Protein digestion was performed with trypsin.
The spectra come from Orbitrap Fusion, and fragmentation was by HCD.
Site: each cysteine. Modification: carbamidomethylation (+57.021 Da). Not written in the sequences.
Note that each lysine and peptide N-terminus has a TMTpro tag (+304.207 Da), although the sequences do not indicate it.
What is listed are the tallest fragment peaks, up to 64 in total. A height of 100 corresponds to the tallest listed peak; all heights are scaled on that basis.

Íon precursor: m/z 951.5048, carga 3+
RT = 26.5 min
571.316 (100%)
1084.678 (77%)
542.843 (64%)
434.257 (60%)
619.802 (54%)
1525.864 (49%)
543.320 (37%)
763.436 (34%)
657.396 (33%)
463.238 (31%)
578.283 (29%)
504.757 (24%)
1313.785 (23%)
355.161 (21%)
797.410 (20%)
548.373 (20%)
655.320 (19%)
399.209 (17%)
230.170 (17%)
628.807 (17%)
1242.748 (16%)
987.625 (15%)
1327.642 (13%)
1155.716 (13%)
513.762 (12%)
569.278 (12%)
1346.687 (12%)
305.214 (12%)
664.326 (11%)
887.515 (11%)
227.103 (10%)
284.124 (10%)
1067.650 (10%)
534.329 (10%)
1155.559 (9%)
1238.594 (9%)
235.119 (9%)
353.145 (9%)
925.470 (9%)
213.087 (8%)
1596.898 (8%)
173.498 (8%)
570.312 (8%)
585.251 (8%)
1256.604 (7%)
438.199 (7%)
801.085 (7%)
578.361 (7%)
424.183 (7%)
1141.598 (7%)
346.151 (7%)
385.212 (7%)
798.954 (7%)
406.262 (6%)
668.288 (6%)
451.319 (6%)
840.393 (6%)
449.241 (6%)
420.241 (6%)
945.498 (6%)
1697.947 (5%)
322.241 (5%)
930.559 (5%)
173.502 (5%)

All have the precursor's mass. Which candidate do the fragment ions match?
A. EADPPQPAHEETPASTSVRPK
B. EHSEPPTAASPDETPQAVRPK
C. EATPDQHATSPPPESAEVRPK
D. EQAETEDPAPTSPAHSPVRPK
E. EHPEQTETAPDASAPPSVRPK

Final answer: E, EHPEQTETAPDASAPPSVRPK. b and y ions matched in the spectrum: 3 for A, 5 for B, 3 for C, 4 for D and 29 for E.

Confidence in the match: firm
Labelled peaks:
internal-PD: 213.087
internal-PE: 227.103
internal-HP: 235.119
internal-APD: 284.124
whole tag: 305.214
internal-PEQ: 355.161
b4^2: 399.209
a1: 406.262
b1: 434.257
y1: 451.319
b5^2: 463.238
b6-H2O^2: 504.757
b6^2: 513.762
y7-NH3^2: 534.329
y7^2: 542.843
a2: 543.320
y2: 548.373
b7-H2O^2: 569.278
b2: 571.316
b7^2: 578.283
y8^2: 578.361
internal-PEQTE: 585.251
b8-H2O^2: 619.802
b8^2: 628.807
b9-H2O^2: 655.320
y10^2: 657.396
b9^2: 664.326
y12^2: 763.436
b4: 797.410
y13^2: 798.954
b13-H2O^2: 840.393
b5: 925.470
prec-H2O^3: 945.498
y6: 987.625
y7-NH3: 1067.650
y7: 1084.678
y19^2: 1141.598
b7: 1155.559
y8: 1155.716
b8-H2O: 1238.594
y9: 1242.748
b8: 1256.604
y10: 1313.785
b9: 1327.642
y12: 1525.864
y13: 1596.898
y14: 1697.947